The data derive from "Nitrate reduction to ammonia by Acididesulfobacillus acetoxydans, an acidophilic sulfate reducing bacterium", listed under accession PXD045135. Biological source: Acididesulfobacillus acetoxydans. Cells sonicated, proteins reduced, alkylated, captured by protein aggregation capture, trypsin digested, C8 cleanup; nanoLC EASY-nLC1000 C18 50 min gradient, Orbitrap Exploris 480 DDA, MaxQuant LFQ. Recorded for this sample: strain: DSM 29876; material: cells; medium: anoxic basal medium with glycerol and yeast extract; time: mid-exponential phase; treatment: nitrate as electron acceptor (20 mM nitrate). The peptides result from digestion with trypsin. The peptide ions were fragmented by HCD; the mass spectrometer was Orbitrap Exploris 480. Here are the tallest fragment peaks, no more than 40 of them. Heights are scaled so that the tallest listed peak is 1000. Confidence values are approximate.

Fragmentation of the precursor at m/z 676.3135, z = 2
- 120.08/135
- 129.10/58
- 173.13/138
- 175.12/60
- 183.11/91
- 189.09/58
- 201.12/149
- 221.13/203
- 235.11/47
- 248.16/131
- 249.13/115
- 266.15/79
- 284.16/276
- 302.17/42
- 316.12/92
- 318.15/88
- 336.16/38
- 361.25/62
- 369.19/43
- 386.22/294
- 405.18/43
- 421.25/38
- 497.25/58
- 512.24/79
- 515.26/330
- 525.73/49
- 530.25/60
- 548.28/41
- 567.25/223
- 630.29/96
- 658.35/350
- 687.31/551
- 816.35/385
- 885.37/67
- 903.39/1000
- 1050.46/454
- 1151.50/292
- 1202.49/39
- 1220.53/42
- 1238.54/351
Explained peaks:
ion	m/z
y1	175.12
y3	386.22
y4	515.26
y5	630.29
y6	687.31
y7	816.35
y8	903.39
y9	1050.46
y9++	525.73
y10	1151.50
y11	1238.54
b2	201.12
b3	302.17
y3-NH3	369.19
y4-H2O	497.25
y8-H2O	885.37
y10-H2O++	567.25
y11-H2O	1220.53
b2-H2O	183.11
b3-H2O	284.16
a2	173.13
ST internal	189.09
TF-CO internal	221.13
FS internal	235.11
TF internal	249.13
STF-H2O internal	318.15
STF internal	336.16
F immonium	120.08
Match: ISTFSEGDEPNR
Match confidence: 0.99
Mods: none | Explained intensity: 84% | Backbone bonds with an ion: 10 of 11 | Taxon: Acididesulfobacillus acetoxydans | Stretches of unproven order: P10-N11